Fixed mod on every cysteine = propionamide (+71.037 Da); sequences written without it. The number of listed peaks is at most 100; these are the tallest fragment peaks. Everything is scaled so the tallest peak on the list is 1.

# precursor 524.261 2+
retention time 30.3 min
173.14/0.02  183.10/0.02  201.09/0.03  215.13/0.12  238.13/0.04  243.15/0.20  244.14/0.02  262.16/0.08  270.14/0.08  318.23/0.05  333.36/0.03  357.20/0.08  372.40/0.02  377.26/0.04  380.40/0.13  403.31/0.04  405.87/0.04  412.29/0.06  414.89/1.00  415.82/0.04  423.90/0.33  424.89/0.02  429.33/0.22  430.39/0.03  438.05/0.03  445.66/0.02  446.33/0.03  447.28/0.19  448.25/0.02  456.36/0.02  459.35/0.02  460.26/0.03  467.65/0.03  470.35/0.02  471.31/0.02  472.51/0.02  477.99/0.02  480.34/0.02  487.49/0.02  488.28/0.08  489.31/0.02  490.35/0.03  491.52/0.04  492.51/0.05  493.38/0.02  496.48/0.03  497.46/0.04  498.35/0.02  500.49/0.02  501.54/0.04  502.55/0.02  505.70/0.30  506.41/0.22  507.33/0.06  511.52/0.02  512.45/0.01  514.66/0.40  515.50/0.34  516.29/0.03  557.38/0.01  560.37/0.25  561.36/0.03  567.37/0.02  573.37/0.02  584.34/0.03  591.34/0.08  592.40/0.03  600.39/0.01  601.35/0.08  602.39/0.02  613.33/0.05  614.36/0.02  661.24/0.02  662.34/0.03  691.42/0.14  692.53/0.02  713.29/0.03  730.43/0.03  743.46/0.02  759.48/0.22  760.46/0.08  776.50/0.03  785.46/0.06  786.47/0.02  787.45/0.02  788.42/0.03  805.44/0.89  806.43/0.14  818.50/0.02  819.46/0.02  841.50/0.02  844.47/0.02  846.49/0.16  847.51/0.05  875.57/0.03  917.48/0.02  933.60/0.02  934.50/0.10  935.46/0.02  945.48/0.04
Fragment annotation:
ion	m/z
a2 or y4-H2O++	215.13
b2	243.15
y3	318.23
b3	357.20
y4-H2O	429.33
y4-H2O 13C	430.39
y4	447.28
y4 13C	448.25
a4	460.26
b4	488.28
b4 13C	489.31
y5	560.37
y5 13C	561.36
a5	573.37
b5-NH3	584.34
b5	601.35
b5 13C	602.39
y6	691.42
y6 13C	692.53
b6-NH3	713.29
b6	730.43
y7-NH3	788.42
y7	805.44
y7 13C	806.43
y8	934.50
y8 13C	935.46
Suggested sequence: IENMIENGK
Estimated confidence: 99%
Calculated monoisotopic mass: 1046.5066 Da
Matched intensity: 36%
Protein: Glycosyltransferase (CD630_02400, Q18CX6)
Protein positions: 639-647
Residues the ladder does not order: N7-K9

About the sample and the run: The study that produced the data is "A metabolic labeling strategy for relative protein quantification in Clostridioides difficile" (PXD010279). The sample was prepared from Clostridioides difficile 630. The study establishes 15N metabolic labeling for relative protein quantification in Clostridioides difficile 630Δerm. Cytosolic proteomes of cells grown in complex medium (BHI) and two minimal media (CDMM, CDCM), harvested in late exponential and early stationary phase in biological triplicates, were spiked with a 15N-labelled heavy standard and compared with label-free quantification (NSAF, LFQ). Experimental condition: strain: 630Δerm; material: cells; extract: cytosolic protein fraction; medium: brain heart infusion (BHI) complex medium; time: late exponential phase; internal standard: 15N-labelled cells grown on 15N-CDCM. The proteins underwent trypsin digestion. The measurements used LTQ Orbitrap Velos as the mass spectrometer and CID for fragmentation. Fragment m/z values are accurate only to about 0.5.